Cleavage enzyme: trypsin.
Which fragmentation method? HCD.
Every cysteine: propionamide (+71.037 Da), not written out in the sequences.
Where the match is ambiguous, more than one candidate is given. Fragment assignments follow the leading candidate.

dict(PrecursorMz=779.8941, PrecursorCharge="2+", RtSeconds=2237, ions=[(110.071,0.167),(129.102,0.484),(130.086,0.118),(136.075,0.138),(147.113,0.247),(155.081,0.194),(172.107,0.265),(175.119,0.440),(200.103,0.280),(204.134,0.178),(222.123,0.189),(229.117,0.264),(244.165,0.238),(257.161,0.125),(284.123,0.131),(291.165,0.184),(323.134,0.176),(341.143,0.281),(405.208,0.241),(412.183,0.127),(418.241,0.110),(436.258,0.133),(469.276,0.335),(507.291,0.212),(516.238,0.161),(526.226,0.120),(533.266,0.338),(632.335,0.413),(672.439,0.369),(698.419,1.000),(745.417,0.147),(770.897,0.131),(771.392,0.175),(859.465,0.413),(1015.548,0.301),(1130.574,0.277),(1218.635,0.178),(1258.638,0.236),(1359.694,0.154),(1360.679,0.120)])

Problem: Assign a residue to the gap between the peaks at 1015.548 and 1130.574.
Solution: The spacing of 115.026 matches aspartate (D), whose residue mass is 115.027.

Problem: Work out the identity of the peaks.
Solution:
y1-H2O+	129.102
y1-NH3+	130.086
y1+	147.113
a2+	172.107
b2+	200.103
y2+	204.134
b3-NH3+	284.123
y3+	291.165
b4-NH3+	341.143
y4+	405.208
b5-NH3+	412.183
y5-NH3+	516.238
b6-H2O+	526.226
y5+	533.266
y6+	632.335
y7+	745.417
p-H2O++	770.897
p-H2O++ isotope	771.392
y8+	859.465
y10+	1015.548
y11+	1130.574
y13+	1258.638
y14+	1359.694

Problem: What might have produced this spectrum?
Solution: QATGADGVNIVQNSGK
Estimated confidence: 99%
Alternatives: nothing close

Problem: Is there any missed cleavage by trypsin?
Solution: Zero missed sites.

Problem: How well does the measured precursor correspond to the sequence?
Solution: Theoretical m/z 779.8946; mass error -0.7 ppm.

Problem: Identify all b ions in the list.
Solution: b2.